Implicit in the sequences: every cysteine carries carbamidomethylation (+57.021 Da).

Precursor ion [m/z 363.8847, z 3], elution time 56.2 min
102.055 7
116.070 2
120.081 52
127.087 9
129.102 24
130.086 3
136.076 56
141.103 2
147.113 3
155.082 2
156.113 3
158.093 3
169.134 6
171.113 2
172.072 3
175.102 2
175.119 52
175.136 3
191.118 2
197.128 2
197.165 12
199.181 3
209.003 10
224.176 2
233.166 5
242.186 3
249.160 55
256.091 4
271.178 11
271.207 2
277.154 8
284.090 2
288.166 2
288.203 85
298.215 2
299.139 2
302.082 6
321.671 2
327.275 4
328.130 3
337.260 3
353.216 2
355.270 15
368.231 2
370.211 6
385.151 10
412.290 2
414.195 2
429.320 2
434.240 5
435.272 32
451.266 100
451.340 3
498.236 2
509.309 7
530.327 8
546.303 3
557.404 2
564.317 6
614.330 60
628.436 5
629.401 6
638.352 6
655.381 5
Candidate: KIIGNEFIR (99%)
Mods: none | Chemical formula: C50H84N14O13 | Precursor error: -1.8 ppm | Bonds covered: 7 of 8 | Precursor neutral mass: 1088.632 Da
Peak annotations: 288.203 (y2), 120.081 (imm F), 175.119 (y1), 435.272 (y3), 355.270 (b3), 271.178 (y2-NH3), 509.309 (b5-NH3), 102.055 (imm E), 638.352 (b6-NH3), 564.317 (y4), 169.134 (b3-H2O++), 655.381 (b6), 327.275 (a3), 546.303 (y4-H2O), 158.093 (y1-NH3), 242.186 (b2), 337.260 (b3-H2O), 412.290 (b4), 224.176 (b2-H2O)

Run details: The sample: organism: Liquorilactobacillus hordei; strain: TMW 1.1822; material: whole culture cells; treatment: none (single culture); time: 10 hour; medium: water kefir medium. The digesting enzyme was trypsin. MS/MS on Q Exactive HF, fragmentation by HCD.